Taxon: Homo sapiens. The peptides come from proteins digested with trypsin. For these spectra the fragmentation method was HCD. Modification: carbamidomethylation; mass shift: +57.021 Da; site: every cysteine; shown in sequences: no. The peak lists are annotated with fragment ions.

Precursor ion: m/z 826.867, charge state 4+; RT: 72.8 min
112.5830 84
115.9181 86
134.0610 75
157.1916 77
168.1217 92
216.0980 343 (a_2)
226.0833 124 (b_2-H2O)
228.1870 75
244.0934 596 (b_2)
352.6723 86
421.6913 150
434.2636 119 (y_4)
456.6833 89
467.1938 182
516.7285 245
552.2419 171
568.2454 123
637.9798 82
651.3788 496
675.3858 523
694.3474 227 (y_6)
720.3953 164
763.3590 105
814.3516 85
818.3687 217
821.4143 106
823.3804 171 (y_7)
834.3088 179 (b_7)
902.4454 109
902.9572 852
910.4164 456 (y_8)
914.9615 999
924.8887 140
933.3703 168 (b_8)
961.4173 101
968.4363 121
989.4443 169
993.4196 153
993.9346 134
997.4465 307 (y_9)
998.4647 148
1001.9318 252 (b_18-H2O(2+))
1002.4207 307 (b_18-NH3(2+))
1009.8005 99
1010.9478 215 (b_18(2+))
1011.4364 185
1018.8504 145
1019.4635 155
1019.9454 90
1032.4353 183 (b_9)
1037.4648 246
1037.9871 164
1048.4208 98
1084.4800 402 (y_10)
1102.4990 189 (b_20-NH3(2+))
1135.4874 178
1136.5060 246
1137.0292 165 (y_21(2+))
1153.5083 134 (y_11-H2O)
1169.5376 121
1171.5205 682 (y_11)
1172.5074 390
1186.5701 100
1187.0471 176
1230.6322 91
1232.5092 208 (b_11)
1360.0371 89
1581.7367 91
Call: NESTQNCVVAEPEKMESSISSSSEEMSLSK (0.90)
Modifications: only the fixed ones
Molecular formula: C131H218N36O57S3
Theoretical neutral mass: 3303.4429 Da
Matched intensity: 38%
From protein: Alpha-S1-casein (CSN1S1, P47710)
Position in protein: 69-98
Species: Homo sapiens
Measured neutral mass: 3303.439 Da
Stretches of unproven order: N1-E2, S3-C7, A10-E11, P12-S18, E25-M26, S27-K30